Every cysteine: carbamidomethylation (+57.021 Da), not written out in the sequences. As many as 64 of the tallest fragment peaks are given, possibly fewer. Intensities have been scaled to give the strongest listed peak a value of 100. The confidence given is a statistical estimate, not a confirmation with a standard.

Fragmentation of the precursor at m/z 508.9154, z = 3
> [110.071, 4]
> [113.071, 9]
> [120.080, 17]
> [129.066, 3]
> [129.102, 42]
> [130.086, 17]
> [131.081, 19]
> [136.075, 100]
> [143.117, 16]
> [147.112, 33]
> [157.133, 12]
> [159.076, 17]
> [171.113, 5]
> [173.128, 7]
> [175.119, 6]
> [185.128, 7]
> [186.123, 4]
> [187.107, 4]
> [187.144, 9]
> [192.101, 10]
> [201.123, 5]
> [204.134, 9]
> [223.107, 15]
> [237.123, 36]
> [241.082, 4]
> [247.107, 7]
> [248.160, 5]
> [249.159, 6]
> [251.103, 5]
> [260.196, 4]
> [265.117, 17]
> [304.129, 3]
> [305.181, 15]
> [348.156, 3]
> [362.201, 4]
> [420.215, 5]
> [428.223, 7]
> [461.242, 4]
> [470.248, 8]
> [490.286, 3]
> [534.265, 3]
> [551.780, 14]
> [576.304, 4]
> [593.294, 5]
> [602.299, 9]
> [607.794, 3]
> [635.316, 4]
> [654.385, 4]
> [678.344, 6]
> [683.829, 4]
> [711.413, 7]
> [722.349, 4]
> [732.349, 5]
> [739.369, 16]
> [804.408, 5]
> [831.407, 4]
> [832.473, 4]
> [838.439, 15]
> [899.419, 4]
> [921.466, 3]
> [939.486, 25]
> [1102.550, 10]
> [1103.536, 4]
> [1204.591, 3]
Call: ASYTYTVYRDGTK (0.99)
Mods: none
Formula: C68H101N17O23
Theoretical neutral mass: 1523.7256 Da
Precursor mass error: -0.8 ppm
Explained intensity: 70%
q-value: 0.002
Neutral mass: 1523.724 Da
Specificity: one end was not made by the enzyme
Peak identities:
- y1-H2O, 129.102
- y1-NH3, 130.086
- a2, 131.081
- Imm-Y, 136.075
- y1, 147.112
- b2, 159.076
- internal-TV-CO, 173.128
- internal-TV, 201.123
- internal-SY-CO, 223.107
- internal-YT-CO, 237.123
- internal-YT-H2O, 247.107
- y2, 248.160
- internal-SY, 251.103
- internal-YT, 265.117
- b3-H2O, 304.129
- y3, 305.181
- y8-H2O^2+, 461.242
- y8^2+, 470.248
- internal-VYRD, 534.265
- y9^2+, 551.780
- y5, 576.304
- y10-H2O^2+, 593.294
- y10^2+, 602.299
- y11^2+, 683.829
- y6-NH3, 722.349
- y6, 739.369
- y7, 838.439
- y8-H2O, 921.466
- y8, 939.486
- y9, 1102.550

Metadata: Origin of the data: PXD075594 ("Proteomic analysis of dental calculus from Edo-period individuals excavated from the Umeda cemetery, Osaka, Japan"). Sample conditions: organism: Homo sapiens; material: dental calculus (archaeological). The peptides result from digestion with trypsin. The peptide ions were fragmented by HCD; the mass spectrometer was Q Exactive Plus.